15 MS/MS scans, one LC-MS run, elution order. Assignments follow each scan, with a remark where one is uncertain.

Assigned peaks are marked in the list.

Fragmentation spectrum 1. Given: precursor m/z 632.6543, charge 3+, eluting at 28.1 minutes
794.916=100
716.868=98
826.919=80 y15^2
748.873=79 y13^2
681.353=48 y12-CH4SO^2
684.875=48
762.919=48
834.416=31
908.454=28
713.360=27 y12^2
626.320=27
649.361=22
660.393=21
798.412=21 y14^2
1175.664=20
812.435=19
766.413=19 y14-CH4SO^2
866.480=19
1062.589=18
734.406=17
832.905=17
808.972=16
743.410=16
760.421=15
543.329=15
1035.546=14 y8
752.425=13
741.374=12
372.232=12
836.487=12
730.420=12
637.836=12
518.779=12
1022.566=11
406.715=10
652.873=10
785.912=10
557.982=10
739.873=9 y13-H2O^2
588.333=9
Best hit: SGVGVASM[Oxidation]GVMRPELVM[Dioxidation]K
Reliability: 0.20
Not ruled out: SGVGVASM[Oxidation]GVM[Dioxidation]RPELVMK (confidence 0.15)
Too few site-determining ions to place the modification firmly.

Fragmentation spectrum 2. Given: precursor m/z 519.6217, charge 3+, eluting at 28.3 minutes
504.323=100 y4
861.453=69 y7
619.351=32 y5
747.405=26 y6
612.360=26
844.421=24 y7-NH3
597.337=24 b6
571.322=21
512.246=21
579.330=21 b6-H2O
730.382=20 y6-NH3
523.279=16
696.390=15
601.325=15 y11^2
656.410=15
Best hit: IKNPGSVNQDPIFK
Reliability: 0.90

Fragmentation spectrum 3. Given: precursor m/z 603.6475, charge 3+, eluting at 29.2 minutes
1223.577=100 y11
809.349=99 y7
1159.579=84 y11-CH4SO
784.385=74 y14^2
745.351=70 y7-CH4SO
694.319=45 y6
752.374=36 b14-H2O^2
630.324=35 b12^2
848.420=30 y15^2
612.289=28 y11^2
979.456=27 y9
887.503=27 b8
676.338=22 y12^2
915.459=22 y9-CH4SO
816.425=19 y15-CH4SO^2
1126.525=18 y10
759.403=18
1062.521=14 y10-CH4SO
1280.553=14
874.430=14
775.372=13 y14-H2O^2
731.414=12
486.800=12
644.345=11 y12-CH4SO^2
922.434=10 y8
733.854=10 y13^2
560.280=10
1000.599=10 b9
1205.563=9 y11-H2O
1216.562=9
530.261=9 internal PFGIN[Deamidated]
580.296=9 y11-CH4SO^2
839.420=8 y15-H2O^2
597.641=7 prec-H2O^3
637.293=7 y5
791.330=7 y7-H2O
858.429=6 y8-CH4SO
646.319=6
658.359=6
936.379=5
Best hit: IKTDKPFGIN[Deamidated]GSM[Oxidation]DLR
Reliability: 0.99

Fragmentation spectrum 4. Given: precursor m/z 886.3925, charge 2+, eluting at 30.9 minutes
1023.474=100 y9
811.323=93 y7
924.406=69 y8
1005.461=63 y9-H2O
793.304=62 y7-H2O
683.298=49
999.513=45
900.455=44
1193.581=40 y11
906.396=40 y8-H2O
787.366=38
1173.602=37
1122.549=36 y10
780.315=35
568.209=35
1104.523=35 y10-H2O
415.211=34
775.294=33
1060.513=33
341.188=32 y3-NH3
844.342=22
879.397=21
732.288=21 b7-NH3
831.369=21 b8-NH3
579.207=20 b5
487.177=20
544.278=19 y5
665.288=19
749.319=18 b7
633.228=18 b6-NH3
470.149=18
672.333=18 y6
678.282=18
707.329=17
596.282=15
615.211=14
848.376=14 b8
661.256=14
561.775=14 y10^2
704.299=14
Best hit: YDDNAAVVIDQEGNPK plus an aluminium ion in place of three protons (+23.958 Da), site not determined
Reliability: 0.40

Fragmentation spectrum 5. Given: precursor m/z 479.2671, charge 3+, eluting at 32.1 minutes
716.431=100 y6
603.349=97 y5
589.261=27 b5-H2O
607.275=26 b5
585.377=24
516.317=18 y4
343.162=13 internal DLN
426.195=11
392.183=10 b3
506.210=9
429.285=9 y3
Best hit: YDLNTIISSK[Carbamidomethyl]PK
Reliability: 0.65
Not ruled out: YDLNTIISSKPK[Carbamidomethyl] (confidence 0.05)
Too few site-determining ions to place the modification firmly.

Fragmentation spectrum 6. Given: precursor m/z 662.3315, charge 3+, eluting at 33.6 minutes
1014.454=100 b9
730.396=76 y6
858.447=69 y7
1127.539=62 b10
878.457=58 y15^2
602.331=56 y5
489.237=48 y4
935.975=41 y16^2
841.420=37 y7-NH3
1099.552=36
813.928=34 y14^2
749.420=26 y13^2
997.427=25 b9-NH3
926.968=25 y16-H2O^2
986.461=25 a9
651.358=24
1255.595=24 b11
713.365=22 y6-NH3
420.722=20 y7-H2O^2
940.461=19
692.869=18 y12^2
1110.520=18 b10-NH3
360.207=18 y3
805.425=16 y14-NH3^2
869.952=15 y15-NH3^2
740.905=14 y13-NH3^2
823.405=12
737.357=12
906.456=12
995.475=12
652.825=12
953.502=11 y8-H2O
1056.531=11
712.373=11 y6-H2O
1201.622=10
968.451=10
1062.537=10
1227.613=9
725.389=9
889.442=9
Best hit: NS[Formyl]EELREGAIQQLENAR
Reliability: 0.90

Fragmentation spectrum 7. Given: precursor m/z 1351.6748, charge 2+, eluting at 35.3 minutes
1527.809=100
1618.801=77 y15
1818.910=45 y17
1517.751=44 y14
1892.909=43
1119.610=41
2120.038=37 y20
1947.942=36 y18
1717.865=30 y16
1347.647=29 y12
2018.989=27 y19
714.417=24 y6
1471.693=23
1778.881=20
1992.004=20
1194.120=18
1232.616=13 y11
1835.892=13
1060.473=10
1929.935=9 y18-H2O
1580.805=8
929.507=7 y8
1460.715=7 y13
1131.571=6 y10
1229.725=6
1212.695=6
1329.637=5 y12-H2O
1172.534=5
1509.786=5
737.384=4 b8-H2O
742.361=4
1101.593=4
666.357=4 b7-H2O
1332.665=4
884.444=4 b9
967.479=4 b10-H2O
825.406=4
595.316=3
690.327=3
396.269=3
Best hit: AAPETLTAETVTGIDTSDNTPQQTIK
Reliability: 0.99

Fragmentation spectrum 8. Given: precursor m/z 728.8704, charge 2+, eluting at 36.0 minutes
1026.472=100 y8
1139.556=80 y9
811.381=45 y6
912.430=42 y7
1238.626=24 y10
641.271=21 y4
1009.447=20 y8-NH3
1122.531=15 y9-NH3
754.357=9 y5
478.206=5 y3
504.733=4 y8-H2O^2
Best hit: FAVLNTGIYE[Methyl]C[Carbamidomethyl]R
Reliability: 0.80
Not ruled out: FAVLNTGIYEC[Carbamidomethyl]R[Methyl] (confidence 0.10)
Too few site-determining ions to place the modification firmly.

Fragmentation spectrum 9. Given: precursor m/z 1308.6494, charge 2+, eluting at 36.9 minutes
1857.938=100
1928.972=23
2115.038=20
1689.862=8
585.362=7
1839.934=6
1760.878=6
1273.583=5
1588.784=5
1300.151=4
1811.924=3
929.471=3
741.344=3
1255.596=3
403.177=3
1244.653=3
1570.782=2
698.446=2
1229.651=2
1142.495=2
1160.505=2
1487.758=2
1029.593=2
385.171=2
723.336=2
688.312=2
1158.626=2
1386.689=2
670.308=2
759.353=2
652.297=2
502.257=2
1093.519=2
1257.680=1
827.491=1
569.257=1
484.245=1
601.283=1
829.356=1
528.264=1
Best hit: not identified

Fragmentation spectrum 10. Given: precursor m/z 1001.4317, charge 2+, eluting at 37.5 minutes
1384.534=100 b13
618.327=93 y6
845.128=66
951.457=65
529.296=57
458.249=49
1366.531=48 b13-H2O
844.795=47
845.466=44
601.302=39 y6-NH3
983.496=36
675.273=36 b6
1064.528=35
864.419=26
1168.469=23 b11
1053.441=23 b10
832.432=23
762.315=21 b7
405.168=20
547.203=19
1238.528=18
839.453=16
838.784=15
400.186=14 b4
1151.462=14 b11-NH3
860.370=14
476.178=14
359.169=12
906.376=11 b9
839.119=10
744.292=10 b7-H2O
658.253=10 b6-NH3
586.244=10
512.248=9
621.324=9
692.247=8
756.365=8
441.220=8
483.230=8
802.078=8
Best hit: AQEAM[Oxidation]QSSGFDSEPVFNAA
Reliability: 0.90

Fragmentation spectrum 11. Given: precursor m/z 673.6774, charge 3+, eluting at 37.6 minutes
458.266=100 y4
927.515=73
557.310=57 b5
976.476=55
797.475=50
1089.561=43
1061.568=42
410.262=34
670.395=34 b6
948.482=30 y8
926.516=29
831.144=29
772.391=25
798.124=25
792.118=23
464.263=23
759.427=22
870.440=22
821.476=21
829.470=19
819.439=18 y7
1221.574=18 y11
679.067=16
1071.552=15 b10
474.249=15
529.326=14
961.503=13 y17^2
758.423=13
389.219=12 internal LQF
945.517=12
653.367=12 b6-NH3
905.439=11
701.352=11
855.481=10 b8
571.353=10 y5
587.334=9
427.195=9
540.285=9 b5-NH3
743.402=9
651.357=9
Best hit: PALQFIQGTDEM[Oxidation]TIPDVK
Reliability: 0.90

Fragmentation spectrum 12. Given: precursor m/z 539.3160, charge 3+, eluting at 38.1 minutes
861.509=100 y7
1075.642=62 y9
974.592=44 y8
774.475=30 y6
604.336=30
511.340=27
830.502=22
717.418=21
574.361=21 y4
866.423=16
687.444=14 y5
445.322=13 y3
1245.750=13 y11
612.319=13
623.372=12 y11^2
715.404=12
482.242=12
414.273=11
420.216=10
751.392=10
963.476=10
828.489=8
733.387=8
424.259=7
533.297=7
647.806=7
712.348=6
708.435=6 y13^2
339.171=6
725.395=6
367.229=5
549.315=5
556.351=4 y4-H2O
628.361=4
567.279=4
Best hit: AEGLGLTLSSLEK[Carbamidomethyl]LK
Reliability: 0.65
Not ruled out: AEGLGLTLSSLEKLK[Carbamidomethyl] (confidence 0.05)
Too few site-determining ions to place the modification firmly.

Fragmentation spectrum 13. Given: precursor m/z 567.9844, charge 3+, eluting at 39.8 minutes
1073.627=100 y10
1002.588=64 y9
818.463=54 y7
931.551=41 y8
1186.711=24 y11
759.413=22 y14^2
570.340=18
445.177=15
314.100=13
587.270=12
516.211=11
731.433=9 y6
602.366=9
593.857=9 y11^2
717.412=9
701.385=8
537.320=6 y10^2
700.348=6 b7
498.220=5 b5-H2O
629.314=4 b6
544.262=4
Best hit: ALDSQ[Deamidated]IAALSEDIVKK
Reliability: 0.85

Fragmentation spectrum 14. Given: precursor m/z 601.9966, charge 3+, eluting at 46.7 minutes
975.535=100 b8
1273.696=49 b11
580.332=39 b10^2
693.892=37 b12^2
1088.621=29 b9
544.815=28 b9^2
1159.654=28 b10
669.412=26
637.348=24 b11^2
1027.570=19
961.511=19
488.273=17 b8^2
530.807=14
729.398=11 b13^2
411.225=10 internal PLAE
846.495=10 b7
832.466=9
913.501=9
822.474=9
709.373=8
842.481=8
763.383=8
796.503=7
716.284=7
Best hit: FVW[Trp->Kynurenin]KPLAEIANLAAQE
Reliability: 0.35

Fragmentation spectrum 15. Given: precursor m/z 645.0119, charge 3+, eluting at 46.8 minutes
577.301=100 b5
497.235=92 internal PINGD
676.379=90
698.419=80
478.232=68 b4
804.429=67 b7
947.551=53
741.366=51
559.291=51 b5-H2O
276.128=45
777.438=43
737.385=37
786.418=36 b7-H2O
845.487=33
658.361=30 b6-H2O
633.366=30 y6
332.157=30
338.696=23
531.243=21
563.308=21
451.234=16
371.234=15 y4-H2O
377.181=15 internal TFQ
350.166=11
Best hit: TTFQVVQPINGDPFIGSL
Reliability: 0.90

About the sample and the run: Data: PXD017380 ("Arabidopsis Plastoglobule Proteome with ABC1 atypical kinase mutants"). The material is from Arabidopsis thaliana. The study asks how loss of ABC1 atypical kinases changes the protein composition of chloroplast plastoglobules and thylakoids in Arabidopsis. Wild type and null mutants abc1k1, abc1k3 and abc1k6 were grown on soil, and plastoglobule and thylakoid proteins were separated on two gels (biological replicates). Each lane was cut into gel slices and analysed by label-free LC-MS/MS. Sample conditions: strain: Col-0; time: 2.5 weeks growth; medium: soil, 16 hour photoperiod. The peptides come from proteins digested with trypsin. The data come from Q Exactive.